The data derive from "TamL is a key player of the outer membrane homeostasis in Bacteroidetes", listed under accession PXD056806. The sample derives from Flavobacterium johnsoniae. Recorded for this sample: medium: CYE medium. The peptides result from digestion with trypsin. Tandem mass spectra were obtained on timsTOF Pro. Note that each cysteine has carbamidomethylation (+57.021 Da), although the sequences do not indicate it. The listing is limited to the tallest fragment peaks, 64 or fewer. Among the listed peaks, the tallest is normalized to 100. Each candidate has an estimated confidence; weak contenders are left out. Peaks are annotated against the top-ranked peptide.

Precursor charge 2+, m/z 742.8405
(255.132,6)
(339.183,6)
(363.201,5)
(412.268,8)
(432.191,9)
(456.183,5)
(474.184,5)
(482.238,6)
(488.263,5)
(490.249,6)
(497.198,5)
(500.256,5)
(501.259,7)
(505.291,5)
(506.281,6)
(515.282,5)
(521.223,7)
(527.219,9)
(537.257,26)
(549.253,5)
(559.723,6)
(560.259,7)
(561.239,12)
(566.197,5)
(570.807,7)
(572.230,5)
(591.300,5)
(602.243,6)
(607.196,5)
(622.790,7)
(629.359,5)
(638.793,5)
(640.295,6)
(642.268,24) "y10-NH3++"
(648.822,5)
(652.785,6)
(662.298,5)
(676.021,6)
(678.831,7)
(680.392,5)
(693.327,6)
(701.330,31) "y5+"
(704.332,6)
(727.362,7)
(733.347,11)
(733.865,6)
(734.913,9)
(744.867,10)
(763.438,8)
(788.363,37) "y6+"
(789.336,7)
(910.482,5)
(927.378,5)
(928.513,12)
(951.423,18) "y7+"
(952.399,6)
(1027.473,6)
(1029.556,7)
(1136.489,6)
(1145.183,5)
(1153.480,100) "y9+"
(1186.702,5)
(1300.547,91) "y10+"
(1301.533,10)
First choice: ALFN[Deamidated]SYSYAEYR
Probability: 85%
Modifications: deamidation on N4; Explained intensity: 43%; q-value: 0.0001; From protein: Thiol-disulfide isomerase or thioredoxin (SAMN05444388_11195, A0A1M5TEG4); Position in protein: 8-19; Measured neutral mass: 1483.666 Da; Order taken from the database: A1-L2, N4-S5, Y8-R12